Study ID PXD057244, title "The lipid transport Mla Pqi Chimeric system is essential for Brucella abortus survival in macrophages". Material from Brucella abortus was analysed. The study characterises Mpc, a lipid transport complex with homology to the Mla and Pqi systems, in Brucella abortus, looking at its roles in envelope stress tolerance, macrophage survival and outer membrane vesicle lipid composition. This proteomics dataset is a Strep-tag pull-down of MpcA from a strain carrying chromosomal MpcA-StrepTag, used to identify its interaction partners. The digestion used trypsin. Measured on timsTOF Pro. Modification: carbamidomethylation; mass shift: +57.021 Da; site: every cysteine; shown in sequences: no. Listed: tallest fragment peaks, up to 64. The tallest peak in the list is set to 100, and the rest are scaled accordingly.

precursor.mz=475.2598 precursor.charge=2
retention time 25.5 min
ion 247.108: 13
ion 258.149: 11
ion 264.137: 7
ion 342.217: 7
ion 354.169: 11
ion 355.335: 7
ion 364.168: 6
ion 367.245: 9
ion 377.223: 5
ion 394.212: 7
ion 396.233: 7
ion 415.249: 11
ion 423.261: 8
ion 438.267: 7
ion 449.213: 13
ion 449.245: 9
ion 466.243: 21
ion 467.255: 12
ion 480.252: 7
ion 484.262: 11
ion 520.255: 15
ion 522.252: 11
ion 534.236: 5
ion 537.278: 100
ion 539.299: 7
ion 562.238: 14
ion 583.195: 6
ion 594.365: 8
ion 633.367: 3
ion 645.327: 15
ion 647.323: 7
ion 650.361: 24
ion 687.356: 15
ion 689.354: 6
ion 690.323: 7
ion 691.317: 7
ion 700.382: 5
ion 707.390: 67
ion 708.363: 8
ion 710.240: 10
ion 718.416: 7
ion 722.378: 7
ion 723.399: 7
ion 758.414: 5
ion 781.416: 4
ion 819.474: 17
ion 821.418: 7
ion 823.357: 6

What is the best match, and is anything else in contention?
ELGLAQYR (confidence 0.99)

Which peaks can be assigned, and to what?
y3 at 466.243, y4 at 537.278, y5 at 650.361, y6 at 707.390, y3-NH3 at 449.213, y4-NH3 at 520.255

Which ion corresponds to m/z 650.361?
That peak, m/z 650.361, is y5: the last 5 residues (LAQYR), charge 1+.

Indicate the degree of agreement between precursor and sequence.
Referenced to the computed m/z of 475.2587, the error is +2.3 ppm.